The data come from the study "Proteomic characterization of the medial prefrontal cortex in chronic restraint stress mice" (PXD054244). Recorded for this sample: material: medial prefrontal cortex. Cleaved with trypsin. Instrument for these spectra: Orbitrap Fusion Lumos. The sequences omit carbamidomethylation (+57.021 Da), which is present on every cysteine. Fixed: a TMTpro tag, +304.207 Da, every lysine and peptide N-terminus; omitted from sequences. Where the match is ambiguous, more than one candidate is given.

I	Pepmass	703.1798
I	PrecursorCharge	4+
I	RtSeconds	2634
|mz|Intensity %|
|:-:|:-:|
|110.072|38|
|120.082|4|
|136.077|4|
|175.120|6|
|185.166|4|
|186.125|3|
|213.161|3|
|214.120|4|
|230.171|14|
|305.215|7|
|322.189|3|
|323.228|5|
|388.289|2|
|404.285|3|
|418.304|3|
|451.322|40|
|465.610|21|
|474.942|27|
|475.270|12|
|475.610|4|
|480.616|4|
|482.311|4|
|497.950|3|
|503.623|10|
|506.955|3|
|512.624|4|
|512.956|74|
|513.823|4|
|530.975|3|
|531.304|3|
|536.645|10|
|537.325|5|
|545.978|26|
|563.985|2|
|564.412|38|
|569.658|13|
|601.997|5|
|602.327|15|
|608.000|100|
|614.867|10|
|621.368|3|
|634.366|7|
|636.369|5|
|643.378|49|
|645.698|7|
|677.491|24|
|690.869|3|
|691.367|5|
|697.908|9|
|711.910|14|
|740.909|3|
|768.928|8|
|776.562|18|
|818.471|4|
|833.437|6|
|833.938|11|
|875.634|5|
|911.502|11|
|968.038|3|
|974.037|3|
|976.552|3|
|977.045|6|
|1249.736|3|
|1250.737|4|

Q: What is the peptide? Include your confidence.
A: KGTMTTGHNVADLVVILK (secure)

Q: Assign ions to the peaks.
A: 608.000 = b12 3+, 512.956 = b9 3+, 643.378 = b7 2+, 451.322 = y1, 564.412 = y2, 110.072 = Imm-H, 474.942 = b8 3+, 545.978 = b10 3+, 677.491 = y3, 776.562 = y4, 711.910 = b8 2+, 569.658 = b11 3+, 911.502 = b12 2+, 614.867 = b6 2+, 768.928 = b9 2+, 634.366 = b7-H2O 2+, 305.215 = cleaved tag, 645.698 = b13 3+, 875.634 = y5, 818.471 = b10 2+, 185.166 = LV-CO internal, 513.823 = b4 2+, 214.120 = NV internal, 186.125 = NV-CO internal, 968.038 = b13 2+, 213.161 = LV internal

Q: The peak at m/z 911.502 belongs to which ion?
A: The signal at m/z 911.502 is annotated b12 2+: the first 12 residues (KGTMTTGHNVAD), charge 2+.